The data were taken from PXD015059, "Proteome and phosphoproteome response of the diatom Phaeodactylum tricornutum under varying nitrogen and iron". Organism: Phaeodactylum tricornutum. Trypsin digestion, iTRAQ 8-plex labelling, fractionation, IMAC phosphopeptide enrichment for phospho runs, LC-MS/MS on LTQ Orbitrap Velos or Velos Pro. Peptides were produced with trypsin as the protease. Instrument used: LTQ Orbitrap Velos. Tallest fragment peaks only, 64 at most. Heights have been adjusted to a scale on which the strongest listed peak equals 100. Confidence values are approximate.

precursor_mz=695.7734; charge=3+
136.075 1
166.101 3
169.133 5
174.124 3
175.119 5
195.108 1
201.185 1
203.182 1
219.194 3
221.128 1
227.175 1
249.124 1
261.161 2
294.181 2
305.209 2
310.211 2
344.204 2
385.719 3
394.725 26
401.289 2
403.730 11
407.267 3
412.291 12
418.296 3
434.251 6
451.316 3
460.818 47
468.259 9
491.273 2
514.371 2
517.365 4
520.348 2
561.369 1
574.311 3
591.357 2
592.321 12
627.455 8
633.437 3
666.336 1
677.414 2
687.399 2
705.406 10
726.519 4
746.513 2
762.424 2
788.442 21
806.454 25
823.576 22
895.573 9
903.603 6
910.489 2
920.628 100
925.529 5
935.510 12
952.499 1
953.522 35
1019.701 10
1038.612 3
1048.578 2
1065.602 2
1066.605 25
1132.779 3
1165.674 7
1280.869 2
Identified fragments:
- y8, 920.628
- y8^2+, 460.818
- b6, 953.522
- b7, 1066.605
- b5, 806.454
- y7, 823.576
- b5-H2O, 788.442
- b6-H2O, 935.510
- b3, 592.321
- y7^2+, 412.291
- y9, 1019.701
- b4, 705.406
- y5, 627.455
- b8, 1165.674
- b1, 434.251
- y8-NH3, 903.603
- y1, 175.119
- a6, 925.529
- y6, 726.519
- internal LVPP, 407.267
- y10, 1132.779
- b3-H2O, 574.311
- a7, 1038.612
- internal PPVLL, 520.348
- y4, 514.371
- internal VPP, 294.181
- internal LVP, 310.211
- y3, 401.289
- internal FL, 261.161
- b4-H2O, 687.399
- a4, 677.414
- b2, 491.273
- internal TF-CO, 221.128
- internal TF, 249.124
- internal LL, 227.175
ID: [+304.2054]-EGTITFLVPPVLLLLR
Estimated probability: 0.99
Modified residues: an iTRAQ 8-plex tag on the N-terminus
Calculated monoisotopic mass: 2084.2916 Da
Precursor mass error: +3.2 ppm
Matched intensity: 78%
Cleavages seen: 14 of 15
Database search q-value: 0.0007
Protein: Phosphatase PP2A regulatory subunit A/Splicing factor 3B subunit 1-like HEAT repeat domain-containing protein (PHATRDRAFT_30334, B7GAI2)
Residues: 406-421
Organism: Phaeodactylum tricornutum